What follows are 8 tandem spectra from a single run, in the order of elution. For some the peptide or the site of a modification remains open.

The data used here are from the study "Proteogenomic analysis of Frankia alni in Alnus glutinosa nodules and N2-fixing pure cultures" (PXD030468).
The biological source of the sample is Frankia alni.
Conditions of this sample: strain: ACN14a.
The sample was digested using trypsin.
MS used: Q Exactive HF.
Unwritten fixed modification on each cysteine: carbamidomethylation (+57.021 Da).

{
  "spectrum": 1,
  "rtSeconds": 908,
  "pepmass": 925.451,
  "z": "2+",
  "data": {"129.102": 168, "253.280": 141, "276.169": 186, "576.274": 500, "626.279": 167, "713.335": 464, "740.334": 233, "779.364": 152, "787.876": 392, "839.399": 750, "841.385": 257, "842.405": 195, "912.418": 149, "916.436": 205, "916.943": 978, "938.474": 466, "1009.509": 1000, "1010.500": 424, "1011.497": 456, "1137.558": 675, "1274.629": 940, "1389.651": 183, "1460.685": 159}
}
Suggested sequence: no peptide assigned
Neutral mass: 1848.887 Da

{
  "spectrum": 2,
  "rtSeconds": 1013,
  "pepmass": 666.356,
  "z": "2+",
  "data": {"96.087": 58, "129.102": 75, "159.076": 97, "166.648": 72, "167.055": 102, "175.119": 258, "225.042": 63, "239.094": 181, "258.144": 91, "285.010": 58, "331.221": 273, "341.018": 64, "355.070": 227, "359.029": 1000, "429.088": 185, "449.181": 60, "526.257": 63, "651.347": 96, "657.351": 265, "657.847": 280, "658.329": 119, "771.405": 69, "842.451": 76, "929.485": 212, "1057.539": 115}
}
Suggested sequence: not identified
Neutral mass: 1330.697 Da

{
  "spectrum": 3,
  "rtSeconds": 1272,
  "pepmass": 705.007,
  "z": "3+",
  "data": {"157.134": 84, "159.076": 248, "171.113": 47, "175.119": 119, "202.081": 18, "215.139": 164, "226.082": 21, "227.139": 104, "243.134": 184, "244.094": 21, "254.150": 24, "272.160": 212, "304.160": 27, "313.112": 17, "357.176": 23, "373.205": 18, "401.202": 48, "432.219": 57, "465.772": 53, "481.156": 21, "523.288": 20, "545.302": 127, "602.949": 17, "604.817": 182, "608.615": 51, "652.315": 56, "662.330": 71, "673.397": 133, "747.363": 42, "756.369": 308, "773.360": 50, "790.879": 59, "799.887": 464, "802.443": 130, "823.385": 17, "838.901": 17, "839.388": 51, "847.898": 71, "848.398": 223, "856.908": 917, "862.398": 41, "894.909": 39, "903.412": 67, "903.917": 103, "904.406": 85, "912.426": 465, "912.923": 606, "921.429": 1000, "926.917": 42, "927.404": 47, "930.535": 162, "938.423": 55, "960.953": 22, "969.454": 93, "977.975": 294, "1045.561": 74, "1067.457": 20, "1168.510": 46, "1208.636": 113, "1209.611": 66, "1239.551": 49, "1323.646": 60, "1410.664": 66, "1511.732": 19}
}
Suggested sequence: unassigned
Neutral mass: 2111.999 Da

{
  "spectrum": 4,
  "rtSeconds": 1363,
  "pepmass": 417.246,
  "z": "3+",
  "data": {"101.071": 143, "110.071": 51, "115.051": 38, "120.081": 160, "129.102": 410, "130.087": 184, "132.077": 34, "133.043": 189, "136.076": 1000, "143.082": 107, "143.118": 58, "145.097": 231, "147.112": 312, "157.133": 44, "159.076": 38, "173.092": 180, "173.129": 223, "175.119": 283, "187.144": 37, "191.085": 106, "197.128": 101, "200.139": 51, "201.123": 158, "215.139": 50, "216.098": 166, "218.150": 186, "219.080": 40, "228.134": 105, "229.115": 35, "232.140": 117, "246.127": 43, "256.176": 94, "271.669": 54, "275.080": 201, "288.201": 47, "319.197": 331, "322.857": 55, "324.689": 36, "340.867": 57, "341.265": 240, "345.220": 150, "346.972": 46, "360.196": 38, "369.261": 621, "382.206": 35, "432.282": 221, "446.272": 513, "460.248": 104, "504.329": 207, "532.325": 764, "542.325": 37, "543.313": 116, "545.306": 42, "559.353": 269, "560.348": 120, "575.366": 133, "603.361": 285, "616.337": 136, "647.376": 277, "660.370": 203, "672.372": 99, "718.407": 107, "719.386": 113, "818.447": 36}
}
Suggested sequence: unassigned
Neutral mass: 1248.716 Da

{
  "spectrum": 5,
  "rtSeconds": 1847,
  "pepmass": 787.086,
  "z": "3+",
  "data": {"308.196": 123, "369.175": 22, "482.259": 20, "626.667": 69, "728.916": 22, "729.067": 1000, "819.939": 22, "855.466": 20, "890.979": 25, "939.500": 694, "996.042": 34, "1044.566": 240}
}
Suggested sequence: SSPPLPAATGRPQAAGPASAGVATAR (about even, 60%); alternatively something else (about even, 40%)
Neutral mass: 2358.236 Da
Fragment assignments: y18^2+ = 819.939, y19^2+ = 855.466, y20^2+ = 890.979, y21^2+ = 939.500, y22^2+ = 996.042, y23^2+ = 1044.566, y24^3+ = 729.067, b4 = 369.175, b5 = 482.259, internal PPL = 308.196

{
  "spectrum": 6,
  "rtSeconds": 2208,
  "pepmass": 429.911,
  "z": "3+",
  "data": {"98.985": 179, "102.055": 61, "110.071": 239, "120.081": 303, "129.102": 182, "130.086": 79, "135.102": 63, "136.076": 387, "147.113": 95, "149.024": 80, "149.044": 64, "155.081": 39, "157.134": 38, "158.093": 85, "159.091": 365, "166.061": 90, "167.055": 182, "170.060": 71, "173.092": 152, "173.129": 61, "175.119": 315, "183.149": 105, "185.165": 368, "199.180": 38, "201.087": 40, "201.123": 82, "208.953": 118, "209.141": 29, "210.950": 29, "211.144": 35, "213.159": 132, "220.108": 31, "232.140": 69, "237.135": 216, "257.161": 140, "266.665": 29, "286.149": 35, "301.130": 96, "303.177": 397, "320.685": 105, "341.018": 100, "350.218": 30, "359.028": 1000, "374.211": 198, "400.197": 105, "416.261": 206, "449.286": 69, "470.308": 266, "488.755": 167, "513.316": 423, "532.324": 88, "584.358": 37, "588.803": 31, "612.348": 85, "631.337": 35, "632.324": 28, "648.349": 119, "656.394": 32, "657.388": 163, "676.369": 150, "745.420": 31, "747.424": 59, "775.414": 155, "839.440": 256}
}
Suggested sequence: unidentified
Neutral mass: 1286.711 Da

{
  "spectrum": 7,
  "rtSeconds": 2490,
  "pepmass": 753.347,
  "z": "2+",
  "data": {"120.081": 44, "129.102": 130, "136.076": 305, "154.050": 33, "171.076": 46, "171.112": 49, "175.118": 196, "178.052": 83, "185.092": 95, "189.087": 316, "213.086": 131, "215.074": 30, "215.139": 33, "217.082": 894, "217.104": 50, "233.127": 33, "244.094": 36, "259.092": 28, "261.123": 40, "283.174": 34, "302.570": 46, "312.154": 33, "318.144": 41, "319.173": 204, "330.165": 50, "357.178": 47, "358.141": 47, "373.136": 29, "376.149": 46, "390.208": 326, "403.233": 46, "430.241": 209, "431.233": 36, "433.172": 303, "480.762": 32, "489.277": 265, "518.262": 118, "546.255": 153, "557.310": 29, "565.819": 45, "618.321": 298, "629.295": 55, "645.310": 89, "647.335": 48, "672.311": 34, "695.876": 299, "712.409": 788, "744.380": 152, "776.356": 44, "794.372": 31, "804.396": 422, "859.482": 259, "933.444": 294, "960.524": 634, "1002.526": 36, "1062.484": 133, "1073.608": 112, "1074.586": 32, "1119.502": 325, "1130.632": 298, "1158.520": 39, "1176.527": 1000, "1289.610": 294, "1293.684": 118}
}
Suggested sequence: no confident match
Neutral mass: 1504.679 Da

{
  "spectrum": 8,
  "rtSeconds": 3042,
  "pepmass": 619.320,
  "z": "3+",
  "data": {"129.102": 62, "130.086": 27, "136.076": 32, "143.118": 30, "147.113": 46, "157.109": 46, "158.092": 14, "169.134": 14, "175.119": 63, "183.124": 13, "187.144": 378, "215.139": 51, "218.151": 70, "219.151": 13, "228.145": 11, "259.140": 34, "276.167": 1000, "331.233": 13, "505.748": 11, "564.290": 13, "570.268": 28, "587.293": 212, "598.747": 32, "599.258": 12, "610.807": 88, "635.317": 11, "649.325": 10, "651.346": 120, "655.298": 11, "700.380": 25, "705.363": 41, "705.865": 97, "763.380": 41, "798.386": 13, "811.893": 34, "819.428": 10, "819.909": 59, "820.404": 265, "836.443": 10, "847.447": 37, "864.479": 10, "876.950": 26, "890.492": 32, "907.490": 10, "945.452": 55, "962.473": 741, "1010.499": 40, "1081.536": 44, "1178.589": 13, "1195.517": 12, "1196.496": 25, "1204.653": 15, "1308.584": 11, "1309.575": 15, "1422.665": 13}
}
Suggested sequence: no confident match
Neutral mass: 1854.938 Da